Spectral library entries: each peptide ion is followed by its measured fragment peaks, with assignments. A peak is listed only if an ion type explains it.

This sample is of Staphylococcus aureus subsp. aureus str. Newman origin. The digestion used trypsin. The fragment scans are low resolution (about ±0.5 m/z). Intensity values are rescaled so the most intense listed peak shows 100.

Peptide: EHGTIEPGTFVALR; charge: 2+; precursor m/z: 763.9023
(267.2, 4) b2 | (306.2, 2) b3-18 | (359.3, 3) y3 | (407.2, 8) b4-18
(458.5, 3) y4 | (520.3, 17) b5-18 | (538.3, 7) b5 | (605.4, 3) y5
(649.4, 41) b6-18 | (667.4, 18) b6 | (699.5, 7) y13^2 | (754.9, 39) prec-18^2
(860.6, 100) y8 | (861.7, 3) y8+i | (971.6, 3) y9-18 | (989.7, 55) y9
(1051.7, 2) b10-18 | (1102.8, 18) y10 | (1185.8, 1) y11-18 | (1203.8, 8) y11
(1242.9, 3) y12-18 | (1260.8, 29) y12 | (1334.8, 2) b13-18
Certainty: near certain, 99%